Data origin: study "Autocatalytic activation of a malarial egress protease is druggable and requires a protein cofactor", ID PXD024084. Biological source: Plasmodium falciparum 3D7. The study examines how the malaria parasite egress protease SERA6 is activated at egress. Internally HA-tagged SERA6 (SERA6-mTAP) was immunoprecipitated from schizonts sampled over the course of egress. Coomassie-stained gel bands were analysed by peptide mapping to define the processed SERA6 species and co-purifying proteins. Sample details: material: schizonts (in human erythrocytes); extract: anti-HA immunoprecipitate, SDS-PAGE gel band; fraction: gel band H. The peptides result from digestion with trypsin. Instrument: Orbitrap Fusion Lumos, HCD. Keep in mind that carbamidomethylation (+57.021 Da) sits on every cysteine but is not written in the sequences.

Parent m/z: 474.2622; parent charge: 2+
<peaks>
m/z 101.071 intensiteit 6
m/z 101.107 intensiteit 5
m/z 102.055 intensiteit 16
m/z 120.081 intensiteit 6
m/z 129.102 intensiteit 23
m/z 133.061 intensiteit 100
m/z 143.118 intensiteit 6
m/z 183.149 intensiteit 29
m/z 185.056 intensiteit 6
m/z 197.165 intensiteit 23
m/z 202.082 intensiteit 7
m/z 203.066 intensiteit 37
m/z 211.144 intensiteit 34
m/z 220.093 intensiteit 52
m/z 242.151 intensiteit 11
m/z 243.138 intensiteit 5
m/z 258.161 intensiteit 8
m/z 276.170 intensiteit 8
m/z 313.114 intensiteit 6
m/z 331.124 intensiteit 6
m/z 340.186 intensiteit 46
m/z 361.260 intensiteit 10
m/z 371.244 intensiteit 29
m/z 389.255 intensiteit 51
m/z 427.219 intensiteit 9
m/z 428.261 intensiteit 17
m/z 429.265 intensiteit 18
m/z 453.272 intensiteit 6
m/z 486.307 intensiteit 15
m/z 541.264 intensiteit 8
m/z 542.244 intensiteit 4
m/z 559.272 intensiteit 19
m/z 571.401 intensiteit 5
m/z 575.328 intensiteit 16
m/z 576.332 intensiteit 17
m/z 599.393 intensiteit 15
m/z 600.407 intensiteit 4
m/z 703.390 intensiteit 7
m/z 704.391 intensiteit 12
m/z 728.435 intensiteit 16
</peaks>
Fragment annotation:
133.061,y1
220.093,y2
559.272,y5
276.170,b2
389.255,b3
486.307,b4
599.393,b5
728.435,b6
202.082,y2-H2O
203.066,y2-NH3
331.124,y3-H2O
541.264,y5-H2O
542.244,y5-NH3
258.161,b2-H2O
371.244,b3-H2O
101.107,a1
361.260,a3
183.149,int. LP-CO
211.144,int. LP
340.186,int. PLE
427.219,int. PLES
453.272,int. LPLE
102.055,imm E
120.081,imm F
Peptide: KFLPLESN
ID confidence: 99%
Error: -2.7 ppm
Matched intensity: 75%
Species: Plasmodium falciparum
Neutral mass: 946.510 Da
Residues the ladder does not order: K1-F2